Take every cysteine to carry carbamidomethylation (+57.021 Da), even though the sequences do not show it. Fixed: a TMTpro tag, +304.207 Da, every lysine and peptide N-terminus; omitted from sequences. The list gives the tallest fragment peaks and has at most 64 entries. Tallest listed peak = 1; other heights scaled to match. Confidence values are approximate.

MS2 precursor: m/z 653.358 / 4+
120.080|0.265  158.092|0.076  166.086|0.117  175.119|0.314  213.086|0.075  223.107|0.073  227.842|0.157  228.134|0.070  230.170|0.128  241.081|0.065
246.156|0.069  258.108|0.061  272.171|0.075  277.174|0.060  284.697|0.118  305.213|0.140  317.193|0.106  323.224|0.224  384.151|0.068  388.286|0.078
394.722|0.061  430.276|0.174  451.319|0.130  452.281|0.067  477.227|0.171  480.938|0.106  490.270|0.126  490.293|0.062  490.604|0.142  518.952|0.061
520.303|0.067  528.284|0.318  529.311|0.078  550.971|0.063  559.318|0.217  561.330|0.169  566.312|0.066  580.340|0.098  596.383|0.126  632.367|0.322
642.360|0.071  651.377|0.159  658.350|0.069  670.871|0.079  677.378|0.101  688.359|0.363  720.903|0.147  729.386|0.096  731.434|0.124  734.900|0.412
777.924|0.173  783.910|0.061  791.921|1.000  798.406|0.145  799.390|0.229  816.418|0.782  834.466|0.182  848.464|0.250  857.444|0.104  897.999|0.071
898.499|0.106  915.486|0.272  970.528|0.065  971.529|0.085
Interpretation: FAGAHLRPEGQNLVQEELAAR (0.99)
Modifications: only the fixed ones
Formula: C108[13C]7H185N33[15N]2O34
Monoisotopic mass: 2609.3999 Da
Explained intensity: 63%
Backbone bonds with an ion: 17 of 20
Protein: tRNA-dihydrouridine(47) synthase [NAD(P)(+)]-like (DUS3L, Q96G46)
Residues: 179-199
Marked peaks:
120.080|0.265 [Imm-F]  158.092|0.076 [y1-NH3]  166.086|0.117 [n/a]  175.119|0.314 [y1]  213.086|0.075 [n/a]  223.107|0.073 [n/a]  227.842|0.157 [n/a]  228.134|0.070 [int NL]  230.170|0.128 [n/a]  241.081|0.065 [n/a]
246.156|0.069 [y2]  258.108|0.061 [int QE]  272.171|0.075 [n/a]  277.174|0.060 [n/a]  284.697|0.118 [n/a]  305.213|0.140 [cleaved tag]  317.193|0.106 [y3]  323.224|0.224 [n/a]  384.151|0.068 [n/a]  388.286|0.078 [n/a]
394.722|0.061 [b5^2]  430.276|0.174 [y4]  451.319|0.130 [n/a]  452.281|0.067 [b1]  477.227|0.171 [n/a]  480.938|0.106 [n/a]  490.270|0.126 [b11^3]  490.293|0.062 [n/a]  490.604|0.142 [b11^3 M+1]  518.952|0.061 [n/a]
520.303|0.067 [b7-H2O^2]  528.284|0.318 [b12^3]  529.311|0.078 [b7^2]  550.971|0.063 [n/a]  559.318|0.217 [y5]  561.330|0.169 [n/a]  566.312|0.066 [n/a]  580.340|0.098 [b3]  596.383|0.126 [n/a]  632.367|0.322 [n/a]
642.360|0.071 [b9^2]  651.377|0.159 [b4]  658.350|0.069 [n/a]  670.871|0.079 [b10^2]  677.378|0.101 [n/a]  688.359|0.363 [y6]  720.903|0.147 [n/a]  729.386|0.096 [n/a]  731.434|0.124 [n/a]  734.900|0.412 [b11^2]
777.924|0.173 [n/a]  783.910|0.061 [n/a]  791.921|1.000 [b12^2]  798.406|0.145 [y7-H2O]  799.390|0.229 [y7-NH3]  816.418|0.782 [y7]  834.466|0.182 [n/a]  848.464|0.250 [b13^2]  857.444|0.104 [n/a]  897.999|0.071 [b14^2]
898.499|0.106 [b14^2 M+1]  915.486|0.272 [y8]  970.528|0.065 [n/a]  971.529|0.085 [n/a]
Looks chimeric with: GQAAVQQLQAEGLSPR, 3+, precursor 653.03. Ions: 272.171 y2; 490.293 b2; 561.330 b3; 632.367 b4; 658.350 y6; 729.386 y7; 731.434 b5; 857.444 y8; 970.528 y9

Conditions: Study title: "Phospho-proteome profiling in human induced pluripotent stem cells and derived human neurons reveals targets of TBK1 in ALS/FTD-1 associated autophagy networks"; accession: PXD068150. The sample comes from Homo sapiens. Recorded for this sample: method: TMTpro 18-plex, Orbitrap HCD MS2. Protease used: trypsin. The peptide ions were fragmented by HCD.